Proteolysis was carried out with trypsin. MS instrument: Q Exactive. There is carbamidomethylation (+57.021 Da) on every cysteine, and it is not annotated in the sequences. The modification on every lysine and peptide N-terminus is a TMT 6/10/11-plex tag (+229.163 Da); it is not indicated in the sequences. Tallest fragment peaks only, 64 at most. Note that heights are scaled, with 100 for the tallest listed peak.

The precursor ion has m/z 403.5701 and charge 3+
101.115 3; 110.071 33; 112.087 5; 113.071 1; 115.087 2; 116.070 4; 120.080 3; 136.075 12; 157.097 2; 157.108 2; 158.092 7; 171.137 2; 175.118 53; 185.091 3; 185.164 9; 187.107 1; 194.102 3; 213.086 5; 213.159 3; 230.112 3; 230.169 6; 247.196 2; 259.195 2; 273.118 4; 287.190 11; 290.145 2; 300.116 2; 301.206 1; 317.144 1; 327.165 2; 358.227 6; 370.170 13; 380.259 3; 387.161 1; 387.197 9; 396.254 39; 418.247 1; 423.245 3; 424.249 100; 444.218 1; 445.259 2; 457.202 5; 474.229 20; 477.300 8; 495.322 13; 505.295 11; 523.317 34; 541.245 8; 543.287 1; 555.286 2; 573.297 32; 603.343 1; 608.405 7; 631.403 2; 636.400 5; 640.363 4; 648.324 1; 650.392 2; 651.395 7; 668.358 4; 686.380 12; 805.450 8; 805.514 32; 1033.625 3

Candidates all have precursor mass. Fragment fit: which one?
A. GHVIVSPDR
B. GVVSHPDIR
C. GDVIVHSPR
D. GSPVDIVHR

A; GHVIVSPDR. Match counts for b and y ions: 11 for A, 2 for B, 2 for C and 3 for D.

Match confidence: secure, 99%
Assignments:
110.071,imm H
112.087,imm R-NH3
157.097,internal SP-CO
157.108,y1-H2O
158.092,y1-NH3
175.118,y1
185.091,internal SP
185.164,internal VI-CO
187.107,internal VS
194.102,y3^2+
213.086,internal PD
213.159,internal VI
230.169,intact tag
259.195,a1
273.118,y2-NH3
287.190,b1
290.145,y2
300.116,internal SPD
370.170,y3-NH3
387.197,y3
396.254,a2
424.249,b2
457.202,y4-NH3
474.229,y4
495.322,a3
523.317,b3
555.286,y5-H2O
573.297,y5
608.405,a4
636.400,b4
686.380,y6